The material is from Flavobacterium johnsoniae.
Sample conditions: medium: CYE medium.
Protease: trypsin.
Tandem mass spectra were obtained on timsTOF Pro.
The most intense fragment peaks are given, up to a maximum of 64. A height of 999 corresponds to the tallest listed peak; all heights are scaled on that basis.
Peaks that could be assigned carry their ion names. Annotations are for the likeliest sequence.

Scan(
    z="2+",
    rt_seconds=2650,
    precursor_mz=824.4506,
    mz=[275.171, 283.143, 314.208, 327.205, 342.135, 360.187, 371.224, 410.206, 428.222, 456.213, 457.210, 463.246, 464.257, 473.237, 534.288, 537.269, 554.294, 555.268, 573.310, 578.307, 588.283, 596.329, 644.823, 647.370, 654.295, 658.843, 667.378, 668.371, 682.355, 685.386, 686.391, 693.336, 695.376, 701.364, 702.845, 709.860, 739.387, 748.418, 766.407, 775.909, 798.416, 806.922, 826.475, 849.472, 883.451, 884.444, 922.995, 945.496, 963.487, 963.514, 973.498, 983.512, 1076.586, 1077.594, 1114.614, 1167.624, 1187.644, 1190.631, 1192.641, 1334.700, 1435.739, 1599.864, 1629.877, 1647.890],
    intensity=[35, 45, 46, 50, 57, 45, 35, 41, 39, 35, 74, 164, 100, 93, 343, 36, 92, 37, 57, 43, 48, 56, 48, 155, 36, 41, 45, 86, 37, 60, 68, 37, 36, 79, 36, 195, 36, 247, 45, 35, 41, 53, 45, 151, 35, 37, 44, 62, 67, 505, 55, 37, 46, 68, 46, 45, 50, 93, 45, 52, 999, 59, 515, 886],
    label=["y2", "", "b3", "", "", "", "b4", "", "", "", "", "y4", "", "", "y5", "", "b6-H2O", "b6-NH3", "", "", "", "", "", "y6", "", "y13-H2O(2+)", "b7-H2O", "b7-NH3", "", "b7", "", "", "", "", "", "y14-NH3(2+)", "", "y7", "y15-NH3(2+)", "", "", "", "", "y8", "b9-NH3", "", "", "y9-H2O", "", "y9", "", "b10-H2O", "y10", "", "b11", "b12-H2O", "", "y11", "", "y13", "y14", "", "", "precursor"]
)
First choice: VLTGSNLNTTIASTQK
Match confidence: 0.99
Share of listed intensity explained: 66% | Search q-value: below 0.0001 | Protein: Cobalt-zinc-cadmium resistance protein CzcA (SAMN05444388_1253, A0A1M6Y2J2) | Position in protein: 580-595 | Observed mass: 1646.887 Da